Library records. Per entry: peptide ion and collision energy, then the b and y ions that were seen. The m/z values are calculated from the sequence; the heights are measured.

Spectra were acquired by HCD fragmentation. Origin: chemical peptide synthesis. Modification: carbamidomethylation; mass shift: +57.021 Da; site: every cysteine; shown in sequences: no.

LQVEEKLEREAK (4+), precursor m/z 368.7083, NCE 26
{147.113, 1500} <y1>;{218.150, 3100} <y2>;{242.150, 2600} <b2>;{252.150, 500} <y4^2>;{291.843, 200} <y7^3>;{316.672, 700} <y5^2>
{334.857, 500} <y8^3>;{341.218, 400} <b3>;{364.203, 100} <b6^2>;{373.214, 3200} <y6^2>;{377.872, 600} <y9^3>;{410.894, 7797} <y10^3>
{437.261, 3401} <y7^2>;{442.574, 800} <b11^3>;{453.581, 900} <y11^3>;{470.261, 400} <b4>;{501.783, 5898} <y8^2>;{503.294, 700} <y4>
{566.304, 9999} <y9^2>;{599.304, 500} <b5>;{615.838, 1400} <y10^2>;{632.336, 1300} <y5>;{663.357, 200} <b11^2>;{727.398, 500} <b6>
{745.420, 1700} <y6>;{873.515, 200} <y7>

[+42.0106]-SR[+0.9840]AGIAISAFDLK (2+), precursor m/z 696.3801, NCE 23
{147.113, 1200} <y1>;{260.197, 1200} <y2>;{287.135, 1000} <b2>;{358.172, 1600} <b3>;{415.194, 3899} <b4>;{528.278, 2700} <b5>
{680.361, 3999} <y6>;{712.399, 1000} <b7>;{793.445, 4499} <y7>;{864.483, 9999} <y8>;{977.567, 1300} <y9>;{1034.588, 6498} <y10>
{1105.625, 3300} <y11>

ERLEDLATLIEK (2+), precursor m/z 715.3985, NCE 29
{147.113, 1999} <y1>;{276.155, 6098} <y2>;{389.239, 1300} <y3>;{464.740, 1500} <b8^2>;{643.305, 1800} <b5>;{650.877, 1400} <y11^2>
{787.492, 1800} <y7>;{928.473, 4399} <b8>;{1041.557, 9999} <b9>;{1154.642, 9198} <b10>;{1283.684, 5400} <b11>

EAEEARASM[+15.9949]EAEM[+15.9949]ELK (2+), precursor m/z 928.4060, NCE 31
{147.113, 5600} <y1>;{201.087, 1200} <b2>;{260.197, 9999} <y2>;{330.130, 1200} <b3>;{389.239, 1999} <y3>;{459.172, 600} <b4>
{530.209, 300} <b5>;{536.275, 3601} <y4>;{560.732, 1300} <b10^2>;{596.251, 2600} <b11^2>;{660.772, 3100} <b12^2>;{665.317, 1300} <y5>
{686.310, 1999} <b6>;{699.324, 2900} <y12^2>;{734.290, 2199} <b13^2>;{736.355, 2099} <y6>;{757.348, 1400} <b7>;{763.845, 1600} <y13^2>
{798.811, 2600} <b14^2>;{828.366, 600} <y14^2>;{844.380, 2700} <b8>;{863.885, 1999} <y15^2>;{865.397, 900} <y7>;{991.415, 2199} <b9>
{1099.465, 800} <y9>;{1120.458, 3300} <b10>;{1170.502, 600} <y10>;{1191.495, 2900} <b11>;{1320.537, 5097} <b12>;{1467.573, 700} <b13>
{1596.615, 2099} <b14>;{1709.699, 800} <b15>

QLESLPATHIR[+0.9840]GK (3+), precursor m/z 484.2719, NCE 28
{147.113, 300} <y1>;{204.134, 2800} <y2>;{242.150, 600} <b2>;{306.185, 400} <y5^2>;{356.709, 400} <y6^2>;{361.219, 400} <y3>
{371.193, 200} <b3>;{392.227, 400} <y7^2>;{440.754, 9999} <y8^2>;{474.303, 700} <y4>;{497.296, 1100} <y9^2>;{540.812, 1000} <y10^2>
{605.333, 1100} <y11^2>;{611.362, 800} <y5>;{712.410, 800} <y6>;{783.447, 600} <y7>;{880.500, 2300} <y8>

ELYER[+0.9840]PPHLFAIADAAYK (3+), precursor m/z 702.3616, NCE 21
{147.113, 100} <y1>;{243.134, 1400} <b2>;{406.197, 100} <b3>;{452.250, 100} <y4>;{610.327, 200} <y11^2>;{638.314, 100} <y6>
{658.854, 200} <y12^2>;{707.380, 9999} <y13^2>;{785.922, 3200} <y14^2>;{850.444, 2600} <y15^2>;{931.975, 4099} <y16^2>;{969.504, 100} <y9>

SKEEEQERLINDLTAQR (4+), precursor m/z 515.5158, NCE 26
{173.092, 100} <b3^2>;{175.119, 200} <y1>;{187.611, 100} <y3^2>;{216.134, 300} <b2>;{238.135, 600} <y4^2>;{303.178, 600} <y2>
{345.177, 100} <b3>;{374.215, 2199} <y3>;{452.897, 100} <b11^3>;{475.262, 6899} <y4>;{491.239, 400} <b12^3>;{508.736, 100} <b8^2>
{562.616, 600} <b14^3>;{565.278, 500} <b9^2>;{588.346, 200} <y5>;{621.820, 1000} <b10^2>;{678.841, 800} <b11^2>;{703.373, 100} <y6>
{736.355, 9999} <b12^2>;{792.897, 900} <b13^2>

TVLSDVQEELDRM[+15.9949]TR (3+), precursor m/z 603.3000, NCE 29
{201.123, 1600} <b2>;{314.207, 100} <b3>;{579.303, 200} <y4>;{597.283, 200} <y9^2>;{646.817, 700} <y10^2>;{704.330, 800} <y11^2>
{747.846, 3401} <y12^2>;{804.388, 9999} <y13^2>;{853.923, 200} <y14^2>

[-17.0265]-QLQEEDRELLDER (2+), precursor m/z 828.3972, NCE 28
{175.119, 900} <y1>;{225.123, 1000} <b2>;{304.162, 3501} <y2>;{353.182, 9999} <b3>;{482.225, 4599} <b4>;{611.267, 2300} <b5>
{726.294, 800} <b6>;{774.399, 700} <y6>;{930.500, 1999} <y7>;{1045.527, 3601} <y8>;{1174.570, 900} <y9>;{1303.612, 800} <y10>
{1352.633, 900} <b11>

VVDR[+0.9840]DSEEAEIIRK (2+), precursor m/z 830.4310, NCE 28
{147.113, 300} <y1>;{199.144, 3300} <b2>;{303.214, 2600} <y2>;{314.171, 2099} <b3>;{416.298, 1700} <y3>;{529.382, 2300} <y4>
{586.283, 1100} <b5>;{595.307, 1000} <y10^2>;{658.425, 1800} <y5>;{673.849, 2099} <y11^2>;{729.462, 3000} <y6>;{731.363, 5097} <y12^2>
{780.897, 1999} <y13^2>;{858.504, 3100} <y7>;{987.547, 2300} <y8>;{1074.579, 5698} <y9>;{1131.480, 400} <b10>;{1189.606, 9999} <y10>
{1461.718, 1400} <y12>

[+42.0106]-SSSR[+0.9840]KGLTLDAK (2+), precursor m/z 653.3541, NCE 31
{147.113, 3899} <y1>;{218.150, 9999} <y2>;{304.114, 1200} <b3>;{333.177, 2099} <y3>;{423.258, 300} <y8^2>;{446.261, 900} <y4>
{501.801, 300} <y9^2>;{545.317, 400} <y10^2>;{547.309, 1800} <y5>;{588.833, 500} <y11^2>;{646.315, 400} <b6>;{717.414, 6000} <y7>
{759.400, 500} <b7>;{845.509, 6699} <y8>;{1088.558, 2500} <b10>

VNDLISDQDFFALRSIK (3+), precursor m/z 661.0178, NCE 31
{147.113, 1400} <y1>;{214.119, 2700} <b2>;{260.197, 100} <y2>;{329.146, 5497} <b3>;{347.229, 600} <y3>;{417.763, 100} <y7^2>
{442.230, 1200} <b4>;{491.298, 500} <y8^2>;{503.330, 1000} <y4>;{548.811, 100} <y9^2>;{555.314, 200} <b5>;{612.840, 1999} <y10^2>
{616.414, 800} <y5>;{670.354, 1500} <y11^2>;{687.451, 2199} <y6>;{713.870, 9999} <y12^2>;{770.412, 8398} <y13^2>;{826.954, 3100} <y14^2>
{834.520, 2099} <y7>;{884.467, 5000} <y15^2>;{941.489, 2900} <y16^2>;{981.588, 1999} <y8>;{1096.615, 1500} <y9>;{1224.674, 700} <y10>
{1339.700, 500} <y11>;{1426.733, 1800} <y12>

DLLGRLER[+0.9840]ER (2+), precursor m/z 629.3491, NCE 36
{175.119, 9999} <y1>;{229.118, 6000} <b2>;{304.162, 1700} <y2>;{342.202, 600} <b3>;{399.224, 300} <b4>;{458.752, 300} <y7^2>
{461.247, 900} <y3>;{515.294, 400} <y8^2>;{555.325, 1600} <b5>;{571.836, 6298} <y9^2>;{668.409, 300} <b6>;{703.373, 1100} <y5>
{797.452, 2500} <b7>;{954.537, 200} <b8>;{1083.579, 600} <b9>

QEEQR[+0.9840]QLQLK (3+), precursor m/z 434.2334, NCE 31
{147.113, 9999} <y1>;{258.108, 800} <b2>;{260.197, 5898} <y2>;{388.255, 1500} <y3>;{393.745, 3999} <y6^2>;{457.222, 1200} <b7^2>
{457.775, 5497} <y7^2>;{501.340, 1400} <y4>;{522.296, 7099} <y8^2>;{577.794, 2600} <b9^2>;{586.817, 2800} <y9^2>;{913.437, 1300} <b7>